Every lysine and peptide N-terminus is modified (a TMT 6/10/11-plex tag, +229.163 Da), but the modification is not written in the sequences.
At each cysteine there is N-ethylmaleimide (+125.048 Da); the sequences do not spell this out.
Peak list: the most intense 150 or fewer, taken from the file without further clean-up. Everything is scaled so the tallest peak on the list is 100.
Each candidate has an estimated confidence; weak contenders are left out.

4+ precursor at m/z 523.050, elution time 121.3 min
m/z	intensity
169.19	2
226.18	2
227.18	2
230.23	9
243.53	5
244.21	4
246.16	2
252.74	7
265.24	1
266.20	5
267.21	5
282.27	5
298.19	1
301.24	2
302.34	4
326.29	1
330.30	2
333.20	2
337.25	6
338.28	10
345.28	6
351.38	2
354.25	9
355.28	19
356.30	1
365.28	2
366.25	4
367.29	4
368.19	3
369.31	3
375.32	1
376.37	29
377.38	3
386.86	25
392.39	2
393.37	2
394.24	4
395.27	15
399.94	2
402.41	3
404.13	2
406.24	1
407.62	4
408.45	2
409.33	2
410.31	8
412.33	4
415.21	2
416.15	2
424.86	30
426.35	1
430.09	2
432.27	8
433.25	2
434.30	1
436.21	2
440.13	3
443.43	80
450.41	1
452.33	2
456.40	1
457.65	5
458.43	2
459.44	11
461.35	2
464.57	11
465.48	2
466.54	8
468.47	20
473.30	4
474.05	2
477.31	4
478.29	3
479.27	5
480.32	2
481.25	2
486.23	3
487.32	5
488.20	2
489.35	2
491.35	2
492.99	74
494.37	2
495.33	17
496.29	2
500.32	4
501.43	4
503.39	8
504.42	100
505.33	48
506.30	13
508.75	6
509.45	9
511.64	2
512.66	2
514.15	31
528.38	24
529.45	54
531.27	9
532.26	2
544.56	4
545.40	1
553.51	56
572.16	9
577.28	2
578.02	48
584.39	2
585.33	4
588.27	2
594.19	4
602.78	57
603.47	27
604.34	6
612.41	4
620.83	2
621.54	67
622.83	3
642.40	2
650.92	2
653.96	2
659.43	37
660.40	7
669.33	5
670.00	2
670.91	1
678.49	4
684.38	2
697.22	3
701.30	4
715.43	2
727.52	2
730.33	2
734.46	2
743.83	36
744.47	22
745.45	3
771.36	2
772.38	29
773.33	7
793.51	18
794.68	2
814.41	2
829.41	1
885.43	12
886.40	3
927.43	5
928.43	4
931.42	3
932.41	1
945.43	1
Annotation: 376.37 y1 +K, 504.42 y2 +Q, 603.47 y3 +V, 734.46 y4 +M, 424.86 y5++ +N, 468.47 y6++ +S, 553.51 y8++ +AV, 602.78 y9++ +V, 345.28 b1 +D, 588.27 b4 +DGA, 772.38 b6 +AI, 386.86 b6++, 885.43 b7 +L, 443.43 b7++, 492.99 b8++ +V, 528.38 b9++ +A, 578.02 b10++ +V, 621.54 b11++ +S, 743.83 b13++ +NM, 793.51 b14++ +V, 432.27 a2, 659.43 b5 or y10++, 377.38 y1 M+1, 604.34 y3 M+1, 773.33 b6 M+1, 886.40 b7 M+1
Likeliest peptide: DDGAAILVAVSNMVQK
Confidence in the match: very high
Modified residues: only the fixed ones; Molecular formula: C85[13C]8H159N21[15N]2O28S; Share of listed intensity explained: 57%; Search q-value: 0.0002; Species: Mus musculus; Observed mass: 2088.171 Da; Order not shown by the fragments: D2-A4, A5-I6

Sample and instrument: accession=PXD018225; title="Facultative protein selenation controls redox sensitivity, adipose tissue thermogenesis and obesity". The sample was sourced from Mus musculus. The peptides result from digestion with trypsin. Instrument and fragmentation method: LTQ Orbitrap Velos, CID. Fragment m/z values are accurate only to about 0.5.